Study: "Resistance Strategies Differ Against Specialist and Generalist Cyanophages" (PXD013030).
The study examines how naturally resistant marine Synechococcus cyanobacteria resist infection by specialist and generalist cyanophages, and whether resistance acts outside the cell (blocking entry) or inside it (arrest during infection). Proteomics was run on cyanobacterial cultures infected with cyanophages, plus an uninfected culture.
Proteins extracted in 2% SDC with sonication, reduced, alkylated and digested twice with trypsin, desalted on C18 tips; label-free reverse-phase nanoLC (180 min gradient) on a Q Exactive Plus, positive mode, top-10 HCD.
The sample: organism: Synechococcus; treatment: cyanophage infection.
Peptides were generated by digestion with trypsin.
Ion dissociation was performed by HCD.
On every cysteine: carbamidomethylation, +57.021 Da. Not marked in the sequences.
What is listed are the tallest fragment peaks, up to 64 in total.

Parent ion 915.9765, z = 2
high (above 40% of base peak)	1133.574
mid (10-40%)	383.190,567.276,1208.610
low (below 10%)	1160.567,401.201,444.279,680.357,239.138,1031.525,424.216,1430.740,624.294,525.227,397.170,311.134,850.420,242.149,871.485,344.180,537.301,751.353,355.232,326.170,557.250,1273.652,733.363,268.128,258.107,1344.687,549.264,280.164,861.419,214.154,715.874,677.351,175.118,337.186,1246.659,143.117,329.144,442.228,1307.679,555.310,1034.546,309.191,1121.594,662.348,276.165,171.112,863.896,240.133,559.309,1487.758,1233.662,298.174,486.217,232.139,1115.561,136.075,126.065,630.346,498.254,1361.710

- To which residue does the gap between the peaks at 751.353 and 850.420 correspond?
  The step is 99.067; valine (V) has residue mass 99.068 and matches it.

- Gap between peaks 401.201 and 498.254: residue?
  The observed gap, 97.053, agrees with the residue mass of proline (P), 97.053.

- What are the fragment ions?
  internal VA-28 143.12, internal VA 171.11, y1 175.12, b2-18 239.14, y2 276.17, internal PSI-18 280.16, internal PSI 298.17, b3-18 326.17, internal SGPS 329.14, b3 344.18, b4-18 383.19, b4 401.20, b5 498.25, b6-18 567.28, b7-18 680.36, y14^2 715.87, y7 751.35, y8 850.42, y11-18 1115.56, y11 1133.57, y12 1246.66, b14-18 1307.68, y14 1430.74, y15 1487.76

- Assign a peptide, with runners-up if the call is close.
  [Acetyl]-TLSGPSIPSVVASSTETR - secure

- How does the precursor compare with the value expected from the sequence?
  Compared with the calculated m/z (915.9758), the error amounts to +0.8 ppm.

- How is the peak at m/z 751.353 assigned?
  The ion observed at m/z 751.353 is y7. It represents the last 7 residues (ASSTETR), charge 1+.

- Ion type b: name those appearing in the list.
  b3, b4 and b5.

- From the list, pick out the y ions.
  y1, y2, y7, y8, y11, y12, y14 and y15.